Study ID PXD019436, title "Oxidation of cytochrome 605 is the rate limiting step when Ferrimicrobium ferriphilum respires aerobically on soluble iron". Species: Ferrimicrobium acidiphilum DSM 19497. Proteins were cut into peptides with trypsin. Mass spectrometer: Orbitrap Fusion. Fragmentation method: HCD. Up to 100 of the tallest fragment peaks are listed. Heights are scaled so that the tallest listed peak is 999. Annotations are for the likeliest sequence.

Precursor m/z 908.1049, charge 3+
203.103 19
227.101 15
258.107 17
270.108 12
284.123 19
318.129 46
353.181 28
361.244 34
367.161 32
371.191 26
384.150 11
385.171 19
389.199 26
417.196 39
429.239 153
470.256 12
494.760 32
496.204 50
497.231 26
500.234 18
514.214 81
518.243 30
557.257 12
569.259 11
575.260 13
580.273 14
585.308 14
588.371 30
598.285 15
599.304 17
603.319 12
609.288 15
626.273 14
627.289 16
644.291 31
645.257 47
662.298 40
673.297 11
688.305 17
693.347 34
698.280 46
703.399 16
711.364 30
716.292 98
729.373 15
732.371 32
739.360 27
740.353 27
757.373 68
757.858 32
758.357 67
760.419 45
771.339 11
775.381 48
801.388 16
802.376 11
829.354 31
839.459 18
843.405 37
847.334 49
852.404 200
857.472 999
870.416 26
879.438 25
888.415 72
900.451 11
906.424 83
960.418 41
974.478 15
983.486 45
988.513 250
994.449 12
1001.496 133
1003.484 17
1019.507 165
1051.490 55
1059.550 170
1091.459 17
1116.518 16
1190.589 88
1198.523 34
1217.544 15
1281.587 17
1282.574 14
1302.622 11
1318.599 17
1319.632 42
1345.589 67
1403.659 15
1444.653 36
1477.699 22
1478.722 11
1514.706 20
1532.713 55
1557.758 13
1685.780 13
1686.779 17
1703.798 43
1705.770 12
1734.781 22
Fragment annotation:
- 361.244: y3+
- 588.371: y5+
- 703.399: y6+
- 760.419: y7+
- 857.472: y8+
- 429.239: y8++
- 988.513: y9+
- 494.760: y9++
- 1059.550: y10+
- 1190.589: y11+
- 1319.632: y12+
- 1477.699: y14+
- 739.360: y14++
- 1703.798: y16+
- 852.404: y16++
- 203.103: b2+
- 318.129: b3+
- 417.196: b4+
- 518.243: b5+
- 662.298: b7+
- 775.381: b8+
- 906.424: b9+
- 1019.507: b10+
- 1302.622: b13+
- 1403.659: b14+
- 1532.713: b15+
- 1734.781: b17+
- 839.459: y8-H2O+
- 1685.780: y16-H2O+
- 1686.779: y16-NH3+
- 500.234: b5-H2O+
- 557.257: b6-H2O+
- 644.291: b7-H2O+
- 757.373: b8-H2O+
- 888.415: b9-H2O+
- 1001.496: b10-H2O+
- 1514.706: b15-H2O+
- 227.101: int. PE
- 270.108: int. PGD
- 284.123: int. PEG
- 384.150: int. PGDN
- 385.171: int. PEGT
- 497.231: int. PGDNI
- 514.214: int. PEGTE
- 598.285: int. PGDNIT
- 645.257: int. PEGTEM
Proposed sequence: TTDVTGSIMLPEGTEMAMPGDNITIK (very strong, 99%)
Mods: none
Elemental formula: C114H192N28O42S3
Calculated mass: 2721.2911 Da
Error: +0.6 ppm
Explained intensity: 71%
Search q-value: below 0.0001
Species: Ferrimicrobium acidiphilum
Order taken from the database: G6-S7, P11-E12, N22-I23, T24-K26
Probably co-isolated: EQIVFMGDFPLM(+15.99)TDR (2+), giving b2+ 258.107, b3+ 371.191, y10+ 1198.523, y11+ 1345.589, y12+ 1444.653